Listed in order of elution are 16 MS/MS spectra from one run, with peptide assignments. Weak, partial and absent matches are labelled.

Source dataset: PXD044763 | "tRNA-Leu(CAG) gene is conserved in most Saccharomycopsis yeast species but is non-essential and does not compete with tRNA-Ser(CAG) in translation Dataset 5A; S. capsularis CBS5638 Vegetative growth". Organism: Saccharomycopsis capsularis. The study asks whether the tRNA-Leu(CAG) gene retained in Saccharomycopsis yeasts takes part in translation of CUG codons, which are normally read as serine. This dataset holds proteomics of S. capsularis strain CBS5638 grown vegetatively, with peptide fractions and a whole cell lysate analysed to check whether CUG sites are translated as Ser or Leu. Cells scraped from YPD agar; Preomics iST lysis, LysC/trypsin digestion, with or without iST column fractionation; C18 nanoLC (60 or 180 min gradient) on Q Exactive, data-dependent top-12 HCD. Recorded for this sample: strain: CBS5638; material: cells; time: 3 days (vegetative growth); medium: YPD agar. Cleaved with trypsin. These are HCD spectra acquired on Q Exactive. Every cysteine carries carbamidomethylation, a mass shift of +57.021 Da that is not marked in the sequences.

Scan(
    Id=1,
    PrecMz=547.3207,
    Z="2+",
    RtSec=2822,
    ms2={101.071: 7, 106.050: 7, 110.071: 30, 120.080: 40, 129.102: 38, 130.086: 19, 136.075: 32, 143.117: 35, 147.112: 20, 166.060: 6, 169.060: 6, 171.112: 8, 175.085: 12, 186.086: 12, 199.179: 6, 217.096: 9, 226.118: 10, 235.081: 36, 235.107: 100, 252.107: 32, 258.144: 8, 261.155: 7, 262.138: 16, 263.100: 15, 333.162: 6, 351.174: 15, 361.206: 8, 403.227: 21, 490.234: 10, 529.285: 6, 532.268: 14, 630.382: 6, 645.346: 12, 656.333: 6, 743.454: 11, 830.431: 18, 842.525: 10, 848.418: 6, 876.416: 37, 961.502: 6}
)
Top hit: NHVLLGVVDK (confidence 99%)
Calculated mass: 1092.6291 Da; Observed mass: 1092.627 Da; Order not shown by the fragments: N1-H2, L5-V7
Labelled peaks:
129.102 → y1-H2O
235.081 → b2-NH3
252.107 → b2
110.071 → H immonium
147.112 → y1
130.086 → y1-NH3
262.138 → y2
351.174 → b3
743.454 → y7
842.525 → y8
361.206 → y3
630.382 → y6
333.162 → b3-H2O

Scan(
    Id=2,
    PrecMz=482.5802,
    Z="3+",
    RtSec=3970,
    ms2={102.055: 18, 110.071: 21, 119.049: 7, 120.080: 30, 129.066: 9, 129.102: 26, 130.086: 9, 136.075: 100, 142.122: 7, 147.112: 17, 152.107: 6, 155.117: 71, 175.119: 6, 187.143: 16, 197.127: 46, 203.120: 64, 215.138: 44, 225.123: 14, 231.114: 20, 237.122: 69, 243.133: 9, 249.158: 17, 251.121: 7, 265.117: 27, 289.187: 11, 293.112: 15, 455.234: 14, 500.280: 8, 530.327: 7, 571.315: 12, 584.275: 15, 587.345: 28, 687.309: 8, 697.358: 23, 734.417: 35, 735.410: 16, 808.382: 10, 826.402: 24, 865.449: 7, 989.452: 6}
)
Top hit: DLLNYEIENGHK as its M+1 isotope (confidence 90%)
Calculated mass: 1443.6994 Da; Observed mass: 1444.719 Da (M+1 peak); Order not shown by the fragments: D1-Y5, N9-H11
Labelled peaks:
136.075 → Y immonium
129.102 → y1-H2O
826.402 → y7
697.358 → y6
110.071 → H immonium
102.055 → E immonium
147.112 → y1
584.275 → y5
455.234 → y4
130.086 → y1-NH3

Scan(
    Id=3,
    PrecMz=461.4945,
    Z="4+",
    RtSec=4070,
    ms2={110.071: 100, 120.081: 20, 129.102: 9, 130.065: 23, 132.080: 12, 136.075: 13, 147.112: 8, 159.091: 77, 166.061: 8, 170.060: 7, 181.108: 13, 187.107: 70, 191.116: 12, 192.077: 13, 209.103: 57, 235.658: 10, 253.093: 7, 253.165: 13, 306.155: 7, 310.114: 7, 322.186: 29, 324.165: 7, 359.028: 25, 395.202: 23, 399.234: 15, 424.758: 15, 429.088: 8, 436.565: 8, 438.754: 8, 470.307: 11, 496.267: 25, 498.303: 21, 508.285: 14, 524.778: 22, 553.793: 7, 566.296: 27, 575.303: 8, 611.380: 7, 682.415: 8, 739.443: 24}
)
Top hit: LREVLAGHDGTWIAHPA (confidence 99%)
Calculated mass: 1841.9537 Da; Observed mass: 1841.949 Da; Order not shown by the fragments: L1-E3, A6-G7, P16-A17
Labelled peaks:
110.071 → H immonium
159.091 → W immonium
187.107 → y2
209.103 → internal-AH
322.186 → internal-IAH
566.296 → b11-H2O++
496.267 → b9++
739.443 → b7
395.202 → y4
524.778 → b10++
498.303 → b4
399.234 → b3
508.285 → y5
181.108 → internal-AH-CO
253.165 → b2-NH3
191.116 → b3-H2O++
470.307 → a4
438.754 → b8++
575.303 → b11++
324.165 → y3
253.093 → internal-HD
611.380 → b5
310.114 → internal-GHD
306.155 → y3-H2O

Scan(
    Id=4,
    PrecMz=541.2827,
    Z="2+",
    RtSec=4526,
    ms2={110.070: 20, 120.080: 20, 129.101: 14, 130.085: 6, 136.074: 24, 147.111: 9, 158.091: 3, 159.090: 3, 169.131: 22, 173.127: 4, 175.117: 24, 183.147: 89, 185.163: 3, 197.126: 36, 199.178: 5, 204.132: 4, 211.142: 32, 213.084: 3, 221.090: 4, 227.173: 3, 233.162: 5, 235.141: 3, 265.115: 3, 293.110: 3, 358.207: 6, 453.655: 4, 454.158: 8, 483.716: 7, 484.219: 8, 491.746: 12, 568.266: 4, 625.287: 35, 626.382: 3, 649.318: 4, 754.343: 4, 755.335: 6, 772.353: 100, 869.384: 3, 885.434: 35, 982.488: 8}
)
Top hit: no confident match
Observed mass: 1080.551 Da

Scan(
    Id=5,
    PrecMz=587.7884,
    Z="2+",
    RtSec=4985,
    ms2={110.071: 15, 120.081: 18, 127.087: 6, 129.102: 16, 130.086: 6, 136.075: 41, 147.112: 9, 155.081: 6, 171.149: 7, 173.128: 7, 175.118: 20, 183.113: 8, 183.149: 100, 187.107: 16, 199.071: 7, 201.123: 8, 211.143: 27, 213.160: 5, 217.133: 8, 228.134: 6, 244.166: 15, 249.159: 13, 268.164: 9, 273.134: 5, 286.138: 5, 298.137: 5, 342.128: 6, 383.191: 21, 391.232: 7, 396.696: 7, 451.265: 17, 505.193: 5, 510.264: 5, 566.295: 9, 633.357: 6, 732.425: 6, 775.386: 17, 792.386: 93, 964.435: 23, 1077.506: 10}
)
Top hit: PLGDPEDYIR (confidence 99%)
Calculated mass: 1173.5666 Da; Observed mass: 1173.562 Da; Order not shown by the fragments: P1-L2, P5-E6, Y8-I9
Labelled peaks:
183.149 → a2
792.386 → y6
136.075 → Y immonium
211.143 → b2
964.435 → y8
383.191 → b4
175.118 → y1
451.265 → y3
566.295 → y4
268.164 → b3
396.696 → y6++
342.128 → internal-DPE
286.138 → internal-LGD
505.193 → internal-PEDY

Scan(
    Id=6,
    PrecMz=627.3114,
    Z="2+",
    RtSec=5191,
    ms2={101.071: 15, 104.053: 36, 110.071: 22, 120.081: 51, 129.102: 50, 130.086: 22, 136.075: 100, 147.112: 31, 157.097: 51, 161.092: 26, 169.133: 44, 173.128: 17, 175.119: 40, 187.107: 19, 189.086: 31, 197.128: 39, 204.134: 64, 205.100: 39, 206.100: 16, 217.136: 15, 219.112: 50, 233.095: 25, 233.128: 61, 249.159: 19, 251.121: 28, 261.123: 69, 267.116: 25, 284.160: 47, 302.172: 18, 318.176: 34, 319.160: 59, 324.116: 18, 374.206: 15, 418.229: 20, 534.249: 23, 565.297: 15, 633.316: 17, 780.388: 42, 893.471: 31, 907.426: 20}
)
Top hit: TSLMQQFVN[Deamidated]GK (confidence 98%)
Calculated mass: 1252.6122 Da; Observed mass: 1252.608 Da; Order not shown by the fragments: T1-S2, M4-Q6
Labelled peaks:
204.134 → y2
319.160 → y3
120.081 → F immonium
129.102 → y1-H2O
284.160 → b3-H2O
104.053 → M immonium
189.086 → b2
147.112 → y1
161.092 → a2
130.086 → y1-NH3
418.229 → y4
187.107 → y2-NH3
302.172 → b3
565.297 → y5
101.071 → Q immonium

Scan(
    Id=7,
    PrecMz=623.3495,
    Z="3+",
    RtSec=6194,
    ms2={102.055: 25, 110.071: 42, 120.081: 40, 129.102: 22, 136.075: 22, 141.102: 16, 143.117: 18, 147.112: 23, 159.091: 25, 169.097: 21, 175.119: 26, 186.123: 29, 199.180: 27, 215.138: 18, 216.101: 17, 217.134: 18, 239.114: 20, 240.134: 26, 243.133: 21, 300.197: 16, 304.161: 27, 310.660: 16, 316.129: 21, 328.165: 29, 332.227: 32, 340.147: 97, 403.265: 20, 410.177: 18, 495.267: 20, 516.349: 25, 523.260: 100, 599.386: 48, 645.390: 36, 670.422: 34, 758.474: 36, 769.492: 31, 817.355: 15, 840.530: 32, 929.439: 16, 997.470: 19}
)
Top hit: PSTVTNVETVAVAPTILR (confidence 90%)
Calculated mass: 1867.0415 Da; Observed mass: 1867.027 Da; Order not shown by the fragments: P1-V10, P14-L17
Labelled peaks:
599.386 → y5
670.422 → y6
840.530 → y8
769.492 → y7
175.119 → y1
102.055 → E immonium
300.197 → y5++

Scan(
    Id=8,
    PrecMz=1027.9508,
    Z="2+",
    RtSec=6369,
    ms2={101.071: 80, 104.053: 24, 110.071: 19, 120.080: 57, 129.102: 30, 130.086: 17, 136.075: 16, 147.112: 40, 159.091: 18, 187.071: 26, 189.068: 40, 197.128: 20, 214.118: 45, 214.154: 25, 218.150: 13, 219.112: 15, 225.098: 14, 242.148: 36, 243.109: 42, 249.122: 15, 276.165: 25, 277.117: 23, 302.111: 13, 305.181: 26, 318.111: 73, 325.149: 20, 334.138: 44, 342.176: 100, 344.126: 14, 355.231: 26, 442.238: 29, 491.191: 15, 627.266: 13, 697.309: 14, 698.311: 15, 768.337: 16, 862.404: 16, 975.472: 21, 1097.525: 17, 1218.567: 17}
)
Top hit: MGQ[Deamidated]FADWENLEQYHSAK (confidence 90%)
Calculated mass: 2053.8840 Da; Observed mass: 2053.887 Da; Order not shown by the fragments: M1-G2, F4-W7, E8-N9, E11-Y13
Labelled peaks:
101.071 → Q immonium
318.111 → b3
120.080 → F immonium
334.138 → internal-GQ[Deamidated]F
189.068 → b2
147.112 → y1
129.102 → y1-H2O
442.238 → y4
305.181 → y3
104.053 → M immonium
975.472 → y8
110.071 → H immonium
159.091 → W immonium
130.086 → y1-NH3
1218.567 → y10
862.404 → y7
136.075 → Y immonium
218.150 → y2

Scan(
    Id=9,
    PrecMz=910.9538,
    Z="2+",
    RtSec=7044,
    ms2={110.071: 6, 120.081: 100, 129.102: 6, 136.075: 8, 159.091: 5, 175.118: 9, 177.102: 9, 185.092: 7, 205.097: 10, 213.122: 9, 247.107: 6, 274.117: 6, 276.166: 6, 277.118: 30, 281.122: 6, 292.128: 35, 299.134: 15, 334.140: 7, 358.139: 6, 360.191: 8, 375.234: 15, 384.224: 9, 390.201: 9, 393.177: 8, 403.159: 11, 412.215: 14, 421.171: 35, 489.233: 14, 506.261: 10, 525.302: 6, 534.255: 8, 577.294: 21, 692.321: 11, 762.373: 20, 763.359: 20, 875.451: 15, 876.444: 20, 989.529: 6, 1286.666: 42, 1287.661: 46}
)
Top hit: SGFELPANIISN[Deamidated]SDVTR (confidence 95%)
Calculated mass: 1819.8952 Da; Observed mass: 1819.893 Da; Order not shown by the fragments: S1-F3, P6-S11, S13-D14
Labelled peaks:
120.081 → F immonium
1287.661 → y12
421.171 → b4
292.128 → b3
277.118 → internal-FE
577.294 → y5
375.234 → y3
403.159 → b4-H2O
692.321 → y6
205.097 → internal-GF
506.261 → a5
390.201 → internal-FEL
175.118 → y1
177.102 → internal-GF-CO
393.177 → a4
534.255 → b5
334.140 → internal-GFE
274.117 → b3-H2O
276.166 → y2

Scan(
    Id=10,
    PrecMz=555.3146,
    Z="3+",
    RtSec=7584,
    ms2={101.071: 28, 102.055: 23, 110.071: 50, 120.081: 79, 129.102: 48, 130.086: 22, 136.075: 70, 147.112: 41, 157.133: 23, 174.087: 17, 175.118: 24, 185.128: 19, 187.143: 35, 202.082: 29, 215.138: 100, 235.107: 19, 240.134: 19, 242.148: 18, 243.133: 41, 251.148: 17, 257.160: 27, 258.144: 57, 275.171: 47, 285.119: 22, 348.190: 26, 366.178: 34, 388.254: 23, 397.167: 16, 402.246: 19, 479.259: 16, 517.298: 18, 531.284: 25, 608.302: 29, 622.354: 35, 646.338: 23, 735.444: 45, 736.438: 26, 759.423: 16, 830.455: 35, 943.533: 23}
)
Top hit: VE[Methyl]LDHLLAIEELQK (confidence 85%)
Calculated mass: 1662.9192 Da; Observed mass: 1662.922 Da; Order not shown by the fragments: V1-E2, L3-H5
Labelled peaks:
215.138 → a2
258.144 → y2-NH3
110.071 → H immonium
129.102 → y1-H2O
275.171 → y2
147.112 → y1
243.133 → b2
830.455 → y7
366.178 → internal-LDH
608.302 → b5
101.071 → Q immonium
257.160 → y2-H2O
157.133 → internal-LA-CO
388.254 → y3
102.055 → E immonium
646.338 → y5
130.086 → y1-NH3
185.128 → internal-LA
242.148 → internal-LQ
517.298 → y4
251.148 → internal-HL
759.423 → y6
479.259 → internal-LDHL

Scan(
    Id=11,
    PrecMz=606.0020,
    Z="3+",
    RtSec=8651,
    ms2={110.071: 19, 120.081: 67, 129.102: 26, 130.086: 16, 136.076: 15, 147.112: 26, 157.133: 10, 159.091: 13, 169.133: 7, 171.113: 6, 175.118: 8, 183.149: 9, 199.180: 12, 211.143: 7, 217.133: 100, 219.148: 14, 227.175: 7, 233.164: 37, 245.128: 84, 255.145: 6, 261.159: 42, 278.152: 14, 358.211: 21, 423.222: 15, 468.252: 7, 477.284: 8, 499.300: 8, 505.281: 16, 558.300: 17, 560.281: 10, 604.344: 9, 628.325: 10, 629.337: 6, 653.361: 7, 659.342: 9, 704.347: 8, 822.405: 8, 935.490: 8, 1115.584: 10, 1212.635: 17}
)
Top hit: PFIFVPPLDHVYLMK (confidence 99%)
Calculated mass: 1814.9793 Da; Observed mass: 1814.984 Da; Order not shown by the fragments: P1-F2, P7-H10, V11-L13
Labelled peaks:
217.133 → a2
245.128 → b2
120.081 → F immonium
261.159 → internal-FI
233.164 → internal-FI-CO
129.102 → y1-H2O
147.112 → y1
358.211 → b3
110.071 → H immonium
558.300 → y9++
1212.635 → y10
130.086 → y1-NH3
505.281 → b4
136.076 → Y immonium
423.222 → internal-PPLD
278.152 → y2
560.281 → internal-PPLDH
1115.584 → y9
183.149 → internal-PL-CO
604.344 → b5
477.284 → a4
211.143 → internal-PL
653.361 → y5

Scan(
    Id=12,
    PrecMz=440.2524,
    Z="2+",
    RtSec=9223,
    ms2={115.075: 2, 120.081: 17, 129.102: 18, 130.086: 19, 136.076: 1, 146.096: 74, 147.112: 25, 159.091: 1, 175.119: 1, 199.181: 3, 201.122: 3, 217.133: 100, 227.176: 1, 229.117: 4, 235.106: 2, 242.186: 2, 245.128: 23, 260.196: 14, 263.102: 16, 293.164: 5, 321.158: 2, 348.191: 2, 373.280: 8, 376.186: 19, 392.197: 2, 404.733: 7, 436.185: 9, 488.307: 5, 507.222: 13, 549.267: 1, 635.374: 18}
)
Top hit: [Delta:H(2)C(2)]-AFFDLLK (confidence 85%)
Calculated mass: 878.4902 Da; Observed mass: 878.490 Da; Order not shown by the fragments: A1-F2
Labelled peaks:
217.133 → a2
147.112 → y1
245.128 → b2
130.086 → y1-NH3
376.186 → internal-FDL
129.102 → y1-H2O
635.374 → y5
120.081 → F immonium
263.102 → internal-FD
260.196 → y2
507.222 → b4
373.280 → y3
488.307 → y4
229.117 → internal-DL
199.181 → internal-LL-CO
201.122 → internal-DL-CO
242.186 → y2-H2O
392.197 → b3
235.106 → internal-FD-CO
227.176 → internal-LL

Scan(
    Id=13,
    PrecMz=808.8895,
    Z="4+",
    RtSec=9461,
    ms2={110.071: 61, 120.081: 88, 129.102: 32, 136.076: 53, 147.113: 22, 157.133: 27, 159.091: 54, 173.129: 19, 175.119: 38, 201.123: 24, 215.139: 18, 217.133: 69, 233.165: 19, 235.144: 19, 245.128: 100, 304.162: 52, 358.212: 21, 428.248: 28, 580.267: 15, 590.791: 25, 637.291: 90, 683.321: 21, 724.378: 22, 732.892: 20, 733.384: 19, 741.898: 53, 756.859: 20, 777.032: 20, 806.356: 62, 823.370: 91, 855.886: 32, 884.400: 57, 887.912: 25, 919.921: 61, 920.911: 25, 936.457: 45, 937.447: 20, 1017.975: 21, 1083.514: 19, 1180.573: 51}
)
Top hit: VLN[Deamidated]HCMSILSHAMDVGALTPFLWGFEER as its M+1 isotope (confidence 55%); alternatively VLNHCMSILSHAMDVGALTPFLWGFEER as its M+2 isotope (confidence 35%)
Either deamidation, or the instrument picked a heavier isotope.
Observed mass: 3231.529 Da (M+1 peak)
Labelled peaks, assuming the first:
245.128 → internal-PF
823.370 → y6
637.291 → y5
120.081 → F immonium
217.133 → internal-PF-CO
806.356 → y6-NH3
110.071 → H immonium
159.091 → W immonium
304.162 → y2
1180.573 → y9
936.457 → y7
175.119 → y1
590.791 → y9++
201.123 → internal-SI
724.378 → y12-H2O++
1017.975 → b19-NH3++
358.212 → internal-PFL
173.129 → internal-SI-CO
733.384 → y12++
1083.514 → y8
215.139 → internal-LT
580.267 → y4

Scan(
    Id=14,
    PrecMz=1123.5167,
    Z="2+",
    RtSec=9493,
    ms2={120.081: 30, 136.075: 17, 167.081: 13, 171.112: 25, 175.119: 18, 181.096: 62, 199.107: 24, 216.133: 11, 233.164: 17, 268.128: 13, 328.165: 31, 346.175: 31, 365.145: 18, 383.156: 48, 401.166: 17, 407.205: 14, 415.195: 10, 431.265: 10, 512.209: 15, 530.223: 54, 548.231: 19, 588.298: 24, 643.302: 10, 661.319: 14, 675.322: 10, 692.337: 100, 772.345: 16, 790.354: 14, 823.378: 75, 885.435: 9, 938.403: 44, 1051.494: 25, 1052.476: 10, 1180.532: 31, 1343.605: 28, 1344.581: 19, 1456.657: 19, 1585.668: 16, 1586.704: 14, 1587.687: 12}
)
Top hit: DSPTFIELYELDMPTSAM[Oxidation]R[Methyl] (confidence 60%)
Observed mass: 2245.019 Da
Labelled peaks:
692.337 → y6
823.378 → y7
181.096 → internal-PT-H2O
530.223 → b5-H2O
383.156 → b4-H2O
938.403 → y8
346.175 → internal-PTF
328.165 → internal-PTF-H2O
1180.532 → y10
120.081 → F immonium
1343.605 → y11
1051.494 → y9
171.112 → internal-PT-CO
588.298 → internal-PTFIE
199.107 → internal-PT
1456.657 → y12
548.231 → b5
401.166 → b4
136.075 → Y immonium
772.345 → b7-H2O
661.319 → b6
790.354 → b7
407.205 → y3
643.302 → b6-H2O
675.322 → y6-NH3
885.435 → b8-H2O

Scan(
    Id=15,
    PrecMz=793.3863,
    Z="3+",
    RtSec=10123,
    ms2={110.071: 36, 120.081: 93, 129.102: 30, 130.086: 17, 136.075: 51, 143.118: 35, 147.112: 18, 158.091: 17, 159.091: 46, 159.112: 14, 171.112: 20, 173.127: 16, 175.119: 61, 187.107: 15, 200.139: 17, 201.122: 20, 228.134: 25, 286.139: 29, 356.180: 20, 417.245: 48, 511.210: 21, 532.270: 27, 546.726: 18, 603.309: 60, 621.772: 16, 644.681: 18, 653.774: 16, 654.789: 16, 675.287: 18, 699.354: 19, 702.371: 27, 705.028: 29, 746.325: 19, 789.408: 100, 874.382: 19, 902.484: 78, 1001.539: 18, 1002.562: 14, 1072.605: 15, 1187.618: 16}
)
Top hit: FHN[Deamidated]QFAQM[Oxidation]AVDAVLSVADLER (confidence 60%); alternatively FHNQ[Deamidated]FAQM[Oxidation]AVDAVLSVADLER (confidence 35%)
The site of the modification is ambiguous.
Observed mass: 2377.137 Da
Labelled peaks, assuming the first:
789.408 → y7
120.081 → F immonium
902.484 → y8
175.119 → y1
603.309 → y5
417.245 → y3
110.071 → H immonium
143.118 → internal-AV-CO
286.139 → internal-AVD
532.270 → y4
702.371 → y6
511.210 → b8++
201.122 → internal-LS
171.112 → internal-AV
874.382 → b7
746.325 → b6
546.726 → b9++
675.287 → b5
158.091 → y1-NH3
173.127 → internal-LS-CO
653.774 → b11++
1187.618 → y11
1072.605 → y10
187.107 → internal-SV
159.112 → internal-SV-CO

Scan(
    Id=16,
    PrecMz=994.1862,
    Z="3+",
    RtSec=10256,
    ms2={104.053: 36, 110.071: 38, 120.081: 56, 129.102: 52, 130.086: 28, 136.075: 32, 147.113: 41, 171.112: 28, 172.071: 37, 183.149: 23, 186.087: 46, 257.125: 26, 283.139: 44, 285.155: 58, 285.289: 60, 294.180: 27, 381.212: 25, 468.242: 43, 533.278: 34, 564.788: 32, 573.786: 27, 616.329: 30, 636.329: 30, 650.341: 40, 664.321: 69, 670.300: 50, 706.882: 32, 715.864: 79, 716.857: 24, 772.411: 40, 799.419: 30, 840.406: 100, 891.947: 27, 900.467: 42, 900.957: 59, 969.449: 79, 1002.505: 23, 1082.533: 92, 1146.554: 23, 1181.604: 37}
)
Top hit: MPANLHPLQSGIGNIANAVIEGLAESSFK as its M+2 isotope (confidence 85%)
Calculated mass: 2977.5331 Da; Observed mass: 2979.537 Da (M+2 peak); Order not shown by the fragments: M1-H6, P7-Q9, S10-G11, I12-N14, A16-A18, V19-E25
Labelled peaks:
715.864 → b14++
664.321 → b6
285.155 → internal-IGN
120.081 → F immonium
129.102 → y1-H2O
186.087 → internal-AN
283.139 → internal-PAN
468.242 → y4
900.467 → b18++
147.113 → y1
772.411 → b15++
110.071 → H immonium
172.071 → internal-GN
104.053 → M immonium
533.278 → internal-PANLH
564.788 → b11-H2O++
799.419 → b16-NH3++
636.329 → a6
130.086 → y1-NH3
171.112 → internal-GI
573.786 → b11++
891.947 → b18-NH3++
294.180 → y2
257.125 → internal-ANA
381.212 → y3
1002.505 → b9
1146.554 → b11